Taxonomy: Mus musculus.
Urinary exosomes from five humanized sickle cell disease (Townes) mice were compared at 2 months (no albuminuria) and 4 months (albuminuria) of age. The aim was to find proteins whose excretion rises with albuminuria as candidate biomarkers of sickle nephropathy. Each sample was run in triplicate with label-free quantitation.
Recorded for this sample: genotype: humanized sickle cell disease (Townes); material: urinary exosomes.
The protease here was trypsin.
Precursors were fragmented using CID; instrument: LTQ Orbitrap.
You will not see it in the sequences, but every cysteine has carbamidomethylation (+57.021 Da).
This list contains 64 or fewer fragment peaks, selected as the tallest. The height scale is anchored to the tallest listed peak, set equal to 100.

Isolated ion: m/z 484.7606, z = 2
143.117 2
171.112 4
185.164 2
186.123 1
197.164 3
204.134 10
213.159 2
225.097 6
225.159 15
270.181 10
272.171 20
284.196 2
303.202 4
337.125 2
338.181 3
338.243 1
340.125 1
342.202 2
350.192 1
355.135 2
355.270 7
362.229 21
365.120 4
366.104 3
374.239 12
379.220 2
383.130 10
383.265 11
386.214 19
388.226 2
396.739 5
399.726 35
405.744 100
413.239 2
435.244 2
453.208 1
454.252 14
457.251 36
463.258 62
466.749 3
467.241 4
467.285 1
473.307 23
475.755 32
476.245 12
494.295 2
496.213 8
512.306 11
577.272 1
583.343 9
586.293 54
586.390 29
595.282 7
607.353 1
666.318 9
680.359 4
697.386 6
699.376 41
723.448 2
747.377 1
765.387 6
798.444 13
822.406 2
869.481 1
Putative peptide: [Carbamyl]-DSHLVAVGK
P(correct): 0.40
Measured neutral mass: 967.507 Da
Fragment annotation: 143.12 -> internal VA-CO, 171.11 -> internal VA, 185.16 -> internal LV-CO, 186.12 -> y2-H2O, 204.13 -> y2, 213.16 -> internal LV, 225.10 -> internal SH, 270.18 -> internal VAV, 284.20 -> internal LVA, 303.20 -> y3, 338.18 -> internal SHL, 355.14 -> a3, 362.23 -> y7(2+), 365.12 -> b3-H2O, 374.24 -> y4, 383.13 -> b3, 383.27 -> internal LVAV, 396.74 -> y8-H2O(2+), 405.74 -> y8(2+), 473.31 -> y5, 475.76 -> precursor-H2O(2+), 476.25 -> precursor-NH3(2+), 496.21 -> b4, 577.27 -> b5-H2O, 586.39 -> y6, 595.28 -> b5, 666.32 -> b6, 723.45 -> y7, 747.38 -> b7-H2O, 765.39 -> b7, 822.41 -> b8